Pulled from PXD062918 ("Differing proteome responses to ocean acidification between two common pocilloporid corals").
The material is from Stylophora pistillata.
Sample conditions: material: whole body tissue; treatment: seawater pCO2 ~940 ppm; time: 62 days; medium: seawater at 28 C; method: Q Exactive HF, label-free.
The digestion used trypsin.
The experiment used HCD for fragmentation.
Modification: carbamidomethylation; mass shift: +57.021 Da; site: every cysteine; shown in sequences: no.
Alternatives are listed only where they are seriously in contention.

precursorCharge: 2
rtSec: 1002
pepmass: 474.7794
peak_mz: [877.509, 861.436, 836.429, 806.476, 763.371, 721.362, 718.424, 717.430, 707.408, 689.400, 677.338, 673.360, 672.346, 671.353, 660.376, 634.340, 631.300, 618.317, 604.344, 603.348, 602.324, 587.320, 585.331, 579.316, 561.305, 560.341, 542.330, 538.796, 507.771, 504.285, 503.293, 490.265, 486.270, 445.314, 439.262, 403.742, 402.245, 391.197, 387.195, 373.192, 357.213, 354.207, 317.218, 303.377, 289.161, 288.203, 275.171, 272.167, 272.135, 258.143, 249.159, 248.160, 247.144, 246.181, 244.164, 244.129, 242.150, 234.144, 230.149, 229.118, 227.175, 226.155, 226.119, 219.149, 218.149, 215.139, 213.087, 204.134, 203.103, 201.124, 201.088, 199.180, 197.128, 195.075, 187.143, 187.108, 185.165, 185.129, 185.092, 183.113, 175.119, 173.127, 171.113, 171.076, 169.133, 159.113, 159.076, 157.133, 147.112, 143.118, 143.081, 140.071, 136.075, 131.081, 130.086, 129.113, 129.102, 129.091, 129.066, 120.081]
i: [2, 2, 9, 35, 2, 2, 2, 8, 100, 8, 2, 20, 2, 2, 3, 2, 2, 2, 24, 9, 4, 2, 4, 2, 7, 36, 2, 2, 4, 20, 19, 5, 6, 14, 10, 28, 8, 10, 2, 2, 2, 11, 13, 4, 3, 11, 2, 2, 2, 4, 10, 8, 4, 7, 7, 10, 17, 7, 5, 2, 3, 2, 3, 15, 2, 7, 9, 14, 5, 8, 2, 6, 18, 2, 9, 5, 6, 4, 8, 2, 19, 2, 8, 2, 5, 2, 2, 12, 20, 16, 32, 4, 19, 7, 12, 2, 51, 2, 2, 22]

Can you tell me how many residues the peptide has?
Number of residues: 9.

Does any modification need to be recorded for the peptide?
No modification to report.

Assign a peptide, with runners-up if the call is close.
* AAVFDKIGK, probability 99%

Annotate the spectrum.
y6 at 707.408, y1-H2O at 129.102, y5 at 560.341, y7 at 806.476, b2 at 143.081, y7^2 at 403.742, F immonium at 120.081, y1 at 147.112, int FDKI at 504.285, b3 at 242.150, int AV-CO at 143.118, int VF-CO at 219.149, y4 at 445.314, y2 at 204.134, y3 at 317.218, y1-NH3 at 130.086, y6^2 at 354.207, int FDK at 391.197, y8^2 at 439.262, int DK at 244.129, y6-H2O at 689.400, int AV at 171.113, y2-NH3 at 187.108, int VFDK at 490.265, int VF at 247.144, y8 at 877.509, int DKI at 357.213, y5-H2O at 542.330

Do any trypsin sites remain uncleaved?
The sequence shows 1: after K6.

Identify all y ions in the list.
y1, y2, y3, y4, y5, y6, y7 and y8.